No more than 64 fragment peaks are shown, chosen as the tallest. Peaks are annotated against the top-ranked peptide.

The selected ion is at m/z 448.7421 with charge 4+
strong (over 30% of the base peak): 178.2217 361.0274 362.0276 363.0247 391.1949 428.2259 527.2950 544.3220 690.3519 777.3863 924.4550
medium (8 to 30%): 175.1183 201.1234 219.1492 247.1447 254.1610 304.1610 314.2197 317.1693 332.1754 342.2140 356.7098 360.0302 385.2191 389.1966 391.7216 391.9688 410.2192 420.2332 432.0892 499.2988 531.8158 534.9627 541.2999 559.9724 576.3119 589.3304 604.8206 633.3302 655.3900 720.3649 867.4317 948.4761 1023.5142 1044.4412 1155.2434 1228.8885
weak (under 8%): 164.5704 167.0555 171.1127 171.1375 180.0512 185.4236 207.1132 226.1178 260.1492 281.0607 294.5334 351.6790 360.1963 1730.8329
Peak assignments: 175.1183 -> y1, 304.1610 -> y2, 391.1949 -> y3, 633.3302 -> y4, 317.1693 -> y4 2+, 690.3519 -> y5, 777.3863 -> y6, 389.1966 -> y6 2+, 924.4550 -> y7, 1023.5142 -> y8, 254.1610 -> b2, 428.2259 -> b4, 527.2950 -> b5, 385.2191 -> b6 2+, 410.2192 -> b4-H2O, 499.2988 -> a5, 576.3119 -> int. K[+114.0429]VFS
Sequence: RPSSVK[+114.0429]VFSGK[+114.0429]SER - 0.90
Calculated monoisotopic mass: 1790.9387 Da
Precursor error: +0.3 ppm
Matched intensity: 38%
Cleavages seen: 11 of 13
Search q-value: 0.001
Source protein: Heterogeneous nuclear ribonucleoprotein L (HNRNPL, P14866)
Species: Homo sapiens
Precursor neutral mass: 1790.939 Da

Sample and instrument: Species of origin: Homo sapiens. Experimental condition: strain: HEK293T; material: cells; extract: K-ε-GG ubiquitin remnant peptide enrichment. Proteins were digested with trypsin. Run on Orbitrap Fusion Lumos, fragmented with HCD.